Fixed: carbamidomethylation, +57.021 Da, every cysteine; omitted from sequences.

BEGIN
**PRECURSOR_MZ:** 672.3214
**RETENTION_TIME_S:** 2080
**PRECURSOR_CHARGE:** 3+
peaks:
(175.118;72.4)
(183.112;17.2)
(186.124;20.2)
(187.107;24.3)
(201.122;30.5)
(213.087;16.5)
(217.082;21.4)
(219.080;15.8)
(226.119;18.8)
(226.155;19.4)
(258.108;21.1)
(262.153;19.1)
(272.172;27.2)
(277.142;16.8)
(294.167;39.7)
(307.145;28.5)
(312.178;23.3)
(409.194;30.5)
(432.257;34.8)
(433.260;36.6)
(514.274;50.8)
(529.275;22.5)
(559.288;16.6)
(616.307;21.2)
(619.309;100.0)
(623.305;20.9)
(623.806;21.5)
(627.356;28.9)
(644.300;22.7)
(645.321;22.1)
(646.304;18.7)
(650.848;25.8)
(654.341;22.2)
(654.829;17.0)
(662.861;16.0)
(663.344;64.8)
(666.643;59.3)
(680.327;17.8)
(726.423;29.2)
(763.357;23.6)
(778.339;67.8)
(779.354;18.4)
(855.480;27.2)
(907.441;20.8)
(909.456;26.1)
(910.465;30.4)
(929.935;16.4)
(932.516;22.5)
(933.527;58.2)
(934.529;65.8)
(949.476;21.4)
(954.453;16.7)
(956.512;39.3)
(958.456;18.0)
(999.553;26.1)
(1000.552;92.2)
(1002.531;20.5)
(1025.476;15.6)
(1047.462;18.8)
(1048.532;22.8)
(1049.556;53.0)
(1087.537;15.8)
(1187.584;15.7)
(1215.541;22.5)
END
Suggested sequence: RDYEVDGRDYHFVTSR
Match confidence: good
Mods: none
Calculated monoisotopic mass: 2013.9293 Da
Explained intensity: 19%
Bonds covered: 5 of 15
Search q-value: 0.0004
Observed mass: 2013.942 Da
Residues the ladder does not order: D2-D6, G7-D9, Y10-T14
Assignments: y1 175.118 | y2 262.153 | y10²⁺ 619.309 | precursor-NH3³⁺ 666.643 | b6 778.339 | y7 909.456 | y15²⁺ 929.935

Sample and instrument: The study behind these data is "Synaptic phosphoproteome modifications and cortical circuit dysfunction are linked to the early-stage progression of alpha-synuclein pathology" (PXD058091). Species sampled: Mus musculus. The sample: strain: C57; material: sensorimotor cortex homogenate; treatment: alpha-synuclein preformed fibrils; time: 3 months post-injection; extract: phosphopeptide enrichment (PolyMAC). For digestion, trypsin was used. Which instrument and fragmentation? Orbitrap Fusion Lumos and HCD.